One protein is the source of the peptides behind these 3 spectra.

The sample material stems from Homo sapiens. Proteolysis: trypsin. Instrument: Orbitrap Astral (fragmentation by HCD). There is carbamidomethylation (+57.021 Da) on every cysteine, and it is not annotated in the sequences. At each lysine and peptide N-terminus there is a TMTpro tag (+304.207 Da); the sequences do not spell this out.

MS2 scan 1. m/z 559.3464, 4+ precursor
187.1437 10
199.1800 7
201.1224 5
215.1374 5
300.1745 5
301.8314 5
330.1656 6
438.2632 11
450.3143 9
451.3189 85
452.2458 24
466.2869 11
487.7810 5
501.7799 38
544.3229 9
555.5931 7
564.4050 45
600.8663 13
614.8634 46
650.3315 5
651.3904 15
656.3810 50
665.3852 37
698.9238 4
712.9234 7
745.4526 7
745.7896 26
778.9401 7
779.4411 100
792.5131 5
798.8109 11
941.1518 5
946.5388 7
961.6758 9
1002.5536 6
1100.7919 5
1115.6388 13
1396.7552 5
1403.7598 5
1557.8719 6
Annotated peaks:
451.32 → y1
564.41 → y2
792.51 → y4
452.25 → b5++
1002.55 → b6
501.78 → b6++
1115.64 → b7
614.86 → b8++
665.39 → b9++
1557.87 → b11
779.44 → b11++
656.38 → b9-H2O++
712.92 → b10-H2O++
745.45 → precursor+++
187.14 → int LT-CO
215.14 → int LT
330.17 → int TLD
Putative peptide: RESPEVLLTLDILK, 99%

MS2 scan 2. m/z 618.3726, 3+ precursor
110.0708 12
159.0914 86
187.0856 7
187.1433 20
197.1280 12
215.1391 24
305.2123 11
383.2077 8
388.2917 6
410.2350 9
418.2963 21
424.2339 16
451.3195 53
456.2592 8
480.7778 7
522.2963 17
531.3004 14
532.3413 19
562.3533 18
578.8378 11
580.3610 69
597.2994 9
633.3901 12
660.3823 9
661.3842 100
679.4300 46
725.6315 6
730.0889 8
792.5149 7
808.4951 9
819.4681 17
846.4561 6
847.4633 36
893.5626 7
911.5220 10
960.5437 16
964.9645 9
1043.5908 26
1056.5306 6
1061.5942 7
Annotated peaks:
451.32 → y1
580.36 → y2
679.43 → y3
792.51 → y4
893.56 → y5
418.30 → b1
532.34 → b2
661.38 → b3
847.46 → b4
960.54 → b5
1061.59 → b6
562.35 → y2-H2O
1043.59 → b6-H2O
633.39 → a3
819.47 → a4
187.14 → int LT-CO
197.13 → int LT-H2O
215.14 → int LT
159.09 → imm. W
305.21 → cleaved tag
Putative peptide: INEWLTLVEK, 99%

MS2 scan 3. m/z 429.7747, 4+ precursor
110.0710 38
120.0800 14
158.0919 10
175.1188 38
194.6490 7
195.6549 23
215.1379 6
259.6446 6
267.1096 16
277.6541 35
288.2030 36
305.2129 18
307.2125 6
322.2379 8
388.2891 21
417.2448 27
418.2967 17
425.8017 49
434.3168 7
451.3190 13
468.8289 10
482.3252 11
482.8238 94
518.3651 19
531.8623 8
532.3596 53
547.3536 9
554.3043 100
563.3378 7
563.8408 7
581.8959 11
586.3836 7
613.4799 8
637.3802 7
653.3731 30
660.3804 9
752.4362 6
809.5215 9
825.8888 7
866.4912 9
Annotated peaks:
175.12 → y1
288.20 → y2
417.24 → y3
554.30 → y4
277.65 → y4++
653.37 → y5
752.44 → y6
866.49 → y7
418.30 → b1
425.80 → b2++
482.82 → b3++
532.36 → b4++
581.90 → b5++
158.09 → y1-NH3
267.11 → int HE
547.35 → int KN
110.07 → imm. H
305.21 → cleaved tag
Putative peptide: IKNVVHELR, 99%

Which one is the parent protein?
Cytoplasmic dynein 1 heavy chain 1 (DYNC1H1, Q14204).